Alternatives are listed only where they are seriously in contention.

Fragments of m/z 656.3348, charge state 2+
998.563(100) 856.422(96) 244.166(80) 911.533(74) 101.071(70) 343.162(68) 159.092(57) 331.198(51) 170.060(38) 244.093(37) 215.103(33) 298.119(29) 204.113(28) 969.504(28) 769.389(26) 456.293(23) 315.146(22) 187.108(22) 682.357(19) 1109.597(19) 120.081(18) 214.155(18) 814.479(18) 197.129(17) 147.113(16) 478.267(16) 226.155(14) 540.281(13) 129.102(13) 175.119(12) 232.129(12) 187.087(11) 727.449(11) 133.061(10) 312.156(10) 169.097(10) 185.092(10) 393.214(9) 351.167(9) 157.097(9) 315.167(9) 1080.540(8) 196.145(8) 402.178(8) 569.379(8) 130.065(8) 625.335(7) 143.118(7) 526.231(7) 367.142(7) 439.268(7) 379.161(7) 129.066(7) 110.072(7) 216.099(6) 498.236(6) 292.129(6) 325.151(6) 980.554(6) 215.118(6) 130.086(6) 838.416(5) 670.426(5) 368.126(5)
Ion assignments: 147.113 = y1, 244.166 = y2, 331.198 = y3, 478.267 = y4, 625.335 = y5, 682.357 = y6, 769.389 = y7, 856.422 = y8, 969.504 = y9, 215.103 = b2, 343.162 = b3, 129.102 = y1-H2O, 130.086 = y1-NH3, 226.155 = y2-H2O, 838.416 = y8-H2O, 1080.540 = y10-NH3, 540.281 = y10-H2O++, 325.151 = b3-H2O, 187.108 = a2, 315.167 = a3, 292.129 = internal SGF, 379.161 = internal SSGF, 101.071 = immonium Q, 120.081 = immonium F
Best match: VDQISSGFFSPK - confident, 99%
Modified residues: none
Error: +3.3 ppm
Share of listed intensity explained: 48%
Protein: Glycogen phosphorylase, brain form (PYGB, P11216)
Residues: 743-754
Observed mass: 1310.655 Da
Order not shown by the fragments: V1-D2

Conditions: The origin of the sample is Homo sapiens. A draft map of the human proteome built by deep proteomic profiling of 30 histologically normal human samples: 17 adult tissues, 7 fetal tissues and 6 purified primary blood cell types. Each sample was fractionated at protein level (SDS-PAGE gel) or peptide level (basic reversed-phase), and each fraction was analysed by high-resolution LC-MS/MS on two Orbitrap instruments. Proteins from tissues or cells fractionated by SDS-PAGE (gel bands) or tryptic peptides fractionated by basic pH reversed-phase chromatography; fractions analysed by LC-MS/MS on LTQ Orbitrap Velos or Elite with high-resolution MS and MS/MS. Experimental condition: clinical group: histologically normal; time: adult; material: kidney; extract: basic reversed-phase peptide fractionation; method: basic reversed-phase fractionation, LTQ Orbitrap Velos; fraction: 16. How were the ions fragmented? By HCD.